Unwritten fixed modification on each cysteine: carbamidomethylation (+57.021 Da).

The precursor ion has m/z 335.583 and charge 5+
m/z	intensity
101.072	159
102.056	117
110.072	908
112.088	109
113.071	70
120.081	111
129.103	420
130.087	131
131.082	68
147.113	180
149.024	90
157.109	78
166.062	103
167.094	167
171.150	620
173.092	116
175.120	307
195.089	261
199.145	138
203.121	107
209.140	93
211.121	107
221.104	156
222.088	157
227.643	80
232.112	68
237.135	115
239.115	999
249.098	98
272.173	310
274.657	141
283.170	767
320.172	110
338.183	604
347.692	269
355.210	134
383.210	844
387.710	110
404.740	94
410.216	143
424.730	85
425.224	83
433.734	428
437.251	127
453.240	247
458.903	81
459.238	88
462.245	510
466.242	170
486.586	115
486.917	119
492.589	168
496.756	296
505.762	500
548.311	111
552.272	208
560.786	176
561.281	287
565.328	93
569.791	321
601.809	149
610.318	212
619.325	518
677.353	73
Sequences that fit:
  VVTHVQSGTAEHRPR (firm, 99%)
Mods: none
Formula: C70H116N26O22
Bonds covered: 12 of 14
Protein's organism: Homo sapiens
Neutral mass: 1672.879 Da
Order not shown by the fragments: H12-R13
Fragment annotation:
101.072	159	imm Q
102.056	117	imm E
110.072	908	imm H
112.088	109	imm R-NH3
113.071	70	none
120.081	111	none
129.103	420	none
130.087	131	none
131.082	68	none
147.113	180	none
149.024	90	none
157.109	78	y1-H2O
166.062	103	none
167.094	167	none
171.150	620	a2
173.092	116	internal TA
175.120	307	y1
195.089	261	none
199.145	138	b2
203.121	107	none
209.140	93	internal HV-CO
211.121	107	internal TH-CO
221.104	156	internal TH-H2O
222.088	157	none
227.643	80	none
232.112	68	none
237.135	115	internal HV
239.115	999	internal TH
249.098	98	none
272.173	310	y2
274.657	141	y4-NH3²⁺
283.170	767	y4²⁺
320.172	110	internal VTH-H2O
338.183	604	internal VTH
347.692	269	y5²⁺
355.210	134	none
383.210	844	y6²⁺
387.710	110	none
404.740	94	none
410.216	143	none
424.730	85	y7-H2O²⁺
425.224	83	y7-NH3²⁺
433.734	428	y7²⁺
437.251	127	b4
453.240	247	y8-H2O²⁺
458.903	81	y12³⁺
459.238	88	y12³⁺ M+1
462.245	510	y8²⁺
466.242	170	internal THVQ
486.586	115	none
486.917	119	none
492.589	168	y13³⁺
496.756	296	y9-H2O²⁺
505.762	500	y9²⁺
548.311	111	y4-NH3
552.272	208	none
560.786	176	y10-H2O²⁺
561.281	287	y10-NH3²⁺
565.328	93	y4
569.791	321	y10²⁺
601.809	149	none
610.318	212	y11-H2O²⁺
619.325	518	y11²⁺
677.353	73	y5-NH3

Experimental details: organism=Homo sapiens. Sample conditions: strain: HMEC; material: cell line. Protease: trypsin. The method of fragmentation was HCD.